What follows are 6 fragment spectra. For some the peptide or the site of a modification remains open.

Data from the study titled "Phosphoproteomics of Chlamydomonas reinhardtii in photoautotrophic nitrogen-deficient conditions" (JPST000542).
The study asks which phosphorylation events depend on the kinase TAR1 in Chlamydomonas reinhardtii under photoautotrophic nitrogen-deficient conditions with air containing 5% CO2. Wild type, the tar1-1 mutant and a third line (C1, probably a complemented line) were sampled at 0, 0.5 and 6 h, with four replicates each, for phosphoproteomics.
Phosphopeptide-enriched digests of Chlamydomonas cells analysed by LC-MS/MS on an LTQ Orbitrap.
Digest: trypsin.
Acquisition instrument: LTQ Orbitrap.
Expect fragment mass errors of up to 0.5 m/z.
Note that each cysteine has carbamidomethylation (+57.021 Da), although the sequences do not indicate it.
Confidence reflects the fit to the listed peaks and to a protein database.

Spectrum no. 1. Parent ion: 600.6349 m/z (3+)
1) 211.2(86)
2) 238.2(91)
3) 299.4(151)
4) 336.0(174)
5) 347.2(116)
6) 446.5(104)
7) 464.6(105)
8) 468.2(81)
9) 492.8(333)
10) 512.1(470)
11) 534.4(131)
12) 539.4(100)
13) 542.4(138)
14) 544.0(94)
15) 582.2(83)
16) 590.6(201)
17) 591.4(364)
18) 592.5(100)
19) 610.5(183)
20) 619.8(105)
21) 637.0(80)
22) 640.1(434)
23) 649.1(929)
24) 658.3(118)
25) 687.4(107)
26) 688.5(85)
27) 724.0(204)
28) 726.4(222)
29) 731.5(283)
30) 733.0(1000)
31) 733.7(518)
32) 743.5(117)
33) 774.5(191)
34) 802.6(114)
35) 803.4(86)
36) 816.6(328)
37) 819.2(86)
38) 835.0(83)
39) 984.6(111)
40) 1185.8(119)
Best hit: APS[+79.9663]PAPSKPLSPSGDALK
Confidence: very likely, 90%
Next best: none
Mods: phosphorylation on S3
Bonds covered: 6 of 17
Annotated peaks: 238.2 is b3-H3PO4 | 446.5 is y4 | 492.8 is y10++ | 512.1 is y16-H3PO4+++ | 591.4 is y12-H2O++ | 649.1 is y13++ | 687.4 is y7 | 724.0 is y15-H2O++ | 726.4 is b15-H2O++ | 733.0 is y15++ | 774.5 is y8 | 816.6 is y16++ or b8 | 984.6 is y10

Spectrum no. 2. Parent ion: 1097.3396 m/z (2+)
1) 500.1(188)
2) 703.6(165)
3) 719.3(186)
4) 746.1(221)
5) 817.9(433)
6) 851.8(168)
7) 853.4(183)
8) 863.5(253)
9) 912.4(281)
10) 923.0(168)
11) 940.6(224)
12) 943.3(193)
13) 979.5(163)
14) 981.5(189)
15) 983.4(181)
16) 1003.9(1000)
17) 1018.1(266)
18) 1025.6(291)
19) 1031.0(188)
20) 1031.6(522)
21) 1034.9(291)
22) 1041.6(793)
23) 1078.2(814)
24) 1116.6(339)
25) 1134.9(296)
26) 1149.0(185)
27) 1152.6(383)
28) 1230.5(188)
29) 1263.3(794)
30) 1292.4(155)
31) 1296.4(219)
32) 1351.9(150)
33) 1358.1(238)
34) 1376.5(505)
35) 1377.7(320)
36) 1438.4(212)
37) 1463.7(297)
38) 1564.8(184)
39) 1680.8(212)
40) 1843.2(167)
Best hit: M[+15.9949]GGDGEES[+79.9663]EGAFLSDS[+79.9663]DDEA
Confidence: likely, 70%
Next best: M[+15.9949]GGDGEES[+79.9663]EGAFLS[+79.9663]DSDDEA - long shot, 20%
Same sequence; the site is what is uncertain.
Annotated peaks for the leading candidate: 817.9 is y7 | 1018.1 is b11-H3PO4 | 1078.2 is y9 | 1116.6 is b11 | 1263.3 is b12 | 1376.5 is b13

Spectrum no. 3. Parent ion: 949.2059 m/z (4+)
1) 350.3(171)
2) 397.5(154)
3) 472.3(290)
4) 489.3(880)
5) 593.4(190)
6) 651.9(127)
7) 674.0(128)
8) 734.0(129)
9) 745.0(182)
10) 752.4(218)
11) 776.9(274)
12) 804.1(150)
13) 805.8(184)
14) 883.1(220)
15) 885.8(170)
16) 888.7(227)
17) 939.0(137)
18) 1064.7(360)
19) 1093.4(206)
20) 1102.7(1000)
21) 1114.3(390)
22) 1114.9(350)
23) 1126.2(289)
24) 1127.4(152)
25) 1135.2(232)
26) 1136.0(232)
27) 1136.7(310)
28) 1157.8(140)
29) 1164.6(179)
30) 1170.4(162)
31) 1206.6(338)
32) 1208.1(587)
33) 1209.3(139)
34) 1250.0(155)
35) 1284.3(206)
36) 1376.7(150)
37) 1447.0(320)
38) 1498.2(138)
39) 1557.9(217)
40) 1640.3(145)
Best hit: VSVEAANGAS[+79.9663]PSASASGPSAM[+15.9949]LAASAAATVAQLQAIAENR
Confidence: long shot, 35%
Next best: VSVEAANGASPS[+79.9663]ASASGPSAM[+15.9949]LAASAAATVAQLQAIAENR - long shot, 5%; VS[+79.9663]VEAANGASPSASASGPSAM[+15.9949]LAASAAATVAQLQAIAENR - long shot, 5%; something else - toss-up, 55%
Same sequence; the site is what is uncertain.
Annotated peaks for the leading candidate: 472.3 is y4-NH3 | 489.3 is y4 | 734.0 is b16++ | 1164.6 is y24++ | 1170.4 is b26++ | 1208.1 is y25++ | 1376.7 is b31++ | 1498.2 is y31++

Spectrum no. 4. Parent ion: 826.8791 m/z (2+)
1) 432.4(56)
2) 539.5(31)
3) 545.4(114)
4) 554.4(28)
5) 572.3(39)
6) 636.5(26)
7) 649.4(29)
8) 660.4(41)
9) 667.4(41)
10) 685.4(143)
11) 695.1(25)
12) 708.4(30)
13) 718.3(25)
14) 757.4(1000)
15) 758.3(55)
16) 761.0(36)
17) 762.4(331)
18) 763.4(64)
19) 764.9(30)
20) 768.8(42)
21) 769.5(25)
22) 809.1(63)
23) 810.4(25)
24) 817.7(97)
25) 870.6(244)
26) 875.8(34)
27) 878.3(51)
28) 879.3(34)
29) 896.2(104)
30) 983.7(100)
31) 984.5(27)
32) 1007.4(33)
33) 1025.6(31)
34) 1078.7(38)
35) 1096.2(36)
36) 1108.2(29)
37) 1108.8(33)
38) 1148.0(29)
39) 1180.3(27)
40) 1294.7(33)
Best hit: GS[+79.9663]DGSGELLPDLGSLR
Confidence: toss-up, 45%
Next best: GSDGS[+79.9663]GELLPDLGSLR - toss-up, 45%
Same sequence; the site is what is uncertain.
Annotated peaks for the leading candidate: 432.4 is y4 | 545.4 is y5 | 572.3 is b7-H3PO4 | 660.4 is y6 | 685.4 is b8-H3PO4 | 757.4 is y7 | 758.3 is y7 M+1 | 817.7 is p-H2O++ | 870.6 is y8 | 878.3 is b9-H2O | 879.3 is b9-H2O M+1 | 896.2 is b9 | 983.7 is y9 | 984.5 is y9 M+1

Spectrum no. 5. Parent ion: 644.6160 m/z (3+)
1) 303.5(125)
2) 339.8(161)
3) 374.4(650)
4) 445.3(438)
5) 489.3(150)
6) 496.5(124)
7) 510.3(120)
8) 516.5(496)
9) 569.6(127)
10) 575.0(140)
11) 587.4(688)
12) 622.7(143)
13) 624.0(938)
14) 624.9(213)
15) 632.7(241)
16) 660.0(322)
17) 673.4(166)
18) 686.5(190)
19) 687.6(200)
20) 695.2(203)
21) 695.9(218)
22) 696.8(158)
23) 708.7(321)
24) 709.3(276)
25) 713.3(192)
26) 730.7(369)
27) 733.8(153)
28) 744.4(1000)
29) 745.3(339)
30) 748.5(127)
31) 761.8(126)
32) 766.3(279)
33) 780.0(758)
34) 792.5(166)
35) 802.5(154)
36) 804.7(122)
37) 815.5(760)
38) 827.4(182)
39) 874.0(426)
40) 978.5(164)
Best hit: NASGGS[+79.9663]AS[+79.9663]LAQAAVAAAAQR
Confidence: long shot, 35%
Next best: NAS[+79.9663]GGSAS[+79.9663]LAQAAVAAAAQR - long shot, 30%; NAS[+79.9663]GGS[+79.9663]ASLAQAAVAAAAQR - long shot, 25%
Same sequence; the site is what is uncertain.
Annotated peaks for the leading candidate: 303.5 is y2 | 374.4 is y3 | 445.3 is y4 | 516.5 is y5 | 575.0 is b13-H3PO4++ | 587.4 is y6 | 624.0 is b13++ | 660.0 is b15-H3PO4++ | 673.4 is b14++ | 686.5 is y7 | 708.7 is b15++ | 744.4 is b16++ | 766.3 is b18-H3PO4++ | 780.0 is b17++ | 792.5 is b8 | 815.5 is b18++ | 874.0 is y18++

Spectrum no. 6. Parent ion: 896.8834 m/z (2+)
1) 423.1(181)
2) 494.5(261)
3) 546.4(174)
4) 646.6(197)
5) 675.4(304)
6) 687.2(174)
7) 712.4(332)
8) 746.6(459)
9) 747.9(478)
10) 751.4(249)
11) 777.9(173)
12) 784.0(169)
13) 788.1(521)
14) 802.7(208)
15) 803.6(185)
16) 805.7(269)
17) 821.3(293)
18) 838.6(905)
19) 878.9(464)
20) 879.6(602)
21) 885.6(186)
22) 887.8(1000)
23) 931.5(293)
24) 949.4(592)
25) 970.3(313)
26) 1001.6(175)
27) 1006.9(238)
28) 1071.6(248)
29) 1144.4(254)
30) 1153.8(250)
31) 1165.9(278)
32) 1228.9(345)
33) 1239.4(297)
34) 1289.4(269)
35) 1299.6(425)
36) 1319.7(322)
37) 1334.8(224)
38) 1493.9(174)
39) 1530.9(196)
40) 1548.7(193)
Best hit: SLNSGGM[+15.9949]T[+79.9663]PTGSLTM[+15.9949]AR
Confidence: likely, 70%
Next best: SLNS[+79.9663]GGM[+15.9949]TPTGSLTM[+15.9949]AR - long shot, 15%; S[+79.9663]LNSGGM[+15.9949]TPTGSLTM[+15.9949]AR - long shot, 5%
Same sequence; the site is what is uncertain.
Annotated peaks for the leading candidate: 494.5 is y4 | 747.9 is y15-H3PO4++ | 751.4 is y7 | 887.8 is p-H2O++ | 931.5 is y9-H2O | 949.4 is y9 | 1001.6 is b11-H3PO4 | 1299.6 is b13 | 1334.8 is y12